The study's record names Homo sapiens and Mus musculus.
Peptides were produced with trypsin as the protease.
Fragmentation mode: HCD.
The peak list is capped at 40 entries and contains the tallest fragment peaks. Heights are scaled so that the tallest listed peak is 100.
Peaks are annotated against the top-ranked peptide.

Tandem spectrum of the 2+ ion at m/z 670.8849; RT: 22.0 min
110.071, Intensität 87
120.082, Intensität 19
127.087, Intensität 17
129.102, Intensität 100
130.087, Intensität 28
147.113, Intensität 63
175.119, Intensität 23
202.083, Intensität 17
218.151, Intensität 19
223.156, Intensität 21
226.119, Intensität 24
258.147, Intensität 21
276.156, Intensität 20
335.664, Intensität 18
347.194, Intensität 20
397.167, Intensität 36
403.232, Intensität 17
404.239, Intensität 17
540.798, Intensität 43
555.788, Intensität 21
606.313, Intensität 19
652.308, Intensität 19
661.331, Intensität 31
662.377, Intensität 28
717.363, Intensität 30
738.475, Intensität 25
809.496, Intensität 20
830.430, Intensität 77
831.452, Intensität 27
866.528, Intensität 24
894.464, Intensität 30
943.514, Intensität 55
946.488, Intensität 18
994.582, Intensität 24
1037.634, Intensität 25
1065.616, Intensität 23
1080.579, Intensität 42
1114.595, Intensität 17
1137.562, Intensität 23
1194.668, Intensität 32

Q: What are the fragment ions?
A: y1 +K (147.11) | y2 +E (276.16) | y3 +A (347.19) | y8 (830.43) | y9 +L (943.51) | b6 (738.48) | b7 +A (809.50) | b8 +G (866.53) | b9 +Q (994.58) | b10 +A (1065.62) | b11 +E (1194.67) | y1-H2O (129.10) | y1-NH3 (130.09) | y2-H2O (258.15) | prec-NH3²⁺ (662.38)

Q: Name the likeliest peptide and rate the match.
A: RLQLVQAGQAEK (firm)